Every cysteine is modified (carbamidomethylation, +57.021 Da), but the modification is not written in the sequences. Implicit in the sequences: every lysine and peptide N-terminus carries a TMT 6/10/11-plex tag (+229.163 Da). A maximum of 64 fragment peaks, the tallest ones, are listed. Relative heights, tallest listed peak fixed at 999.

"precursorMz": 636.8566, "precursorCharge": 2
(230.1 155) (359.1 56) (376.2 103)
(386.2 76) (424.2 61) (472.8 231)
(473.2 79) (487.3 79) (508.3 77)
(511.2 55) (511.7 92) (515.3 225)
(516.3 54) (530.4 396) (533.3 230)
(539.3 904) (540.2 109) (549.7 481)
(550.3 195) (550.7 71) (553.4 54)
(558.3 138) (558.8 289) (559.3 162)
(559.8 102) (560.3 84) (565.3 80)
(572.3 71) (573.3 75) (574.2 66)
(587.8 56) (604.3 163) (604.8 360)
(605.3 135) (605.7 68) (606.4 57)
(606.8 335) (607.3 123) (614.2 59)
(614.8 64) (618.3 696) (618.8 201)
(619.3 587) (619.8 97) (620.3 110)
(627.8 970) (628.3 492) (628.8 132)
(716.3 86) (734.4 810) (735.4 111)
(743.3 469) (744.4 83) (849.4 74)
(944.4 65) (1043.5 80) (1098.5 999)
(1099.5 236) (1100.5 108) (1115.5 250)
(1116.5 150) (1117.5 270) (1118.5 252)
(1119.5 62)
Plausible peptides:
1. GHDKSDR - 0.75
Neutral mass: 1271.699 Da
Peak assignments: 1098.5 [b6] | 627.8 [parent-H2O(2+)] | 539.3 [b3] | 734.4 [y4] | 549.7 [b6(2+)] | 1099.5 [b6 iso1] | 735.4 [y4 iso1] | 540.2 [b3 iso1] | 716.3 [y4-H2O] | 849.4 [y5] | 424.2 [b2] | 359.1 [y3-H2O] | 511.2 [a3]

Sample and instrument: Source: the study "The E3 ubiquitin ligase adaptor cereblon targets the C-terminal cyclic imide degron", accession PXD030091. The study's record names Homo sapiens and Bos taurus. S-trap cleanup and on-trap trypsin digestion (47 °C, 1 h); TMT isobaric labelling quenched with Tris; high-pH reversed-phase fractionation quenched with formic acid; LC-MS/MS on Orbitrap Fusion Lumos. The sample: strain: HEK293T; material: cells. Proteolysis: trypsin. Instrument = Orbitrap Fusion Lumos; fragmentation = CID. Expect fragment mass errors of up to 0.5 m/z.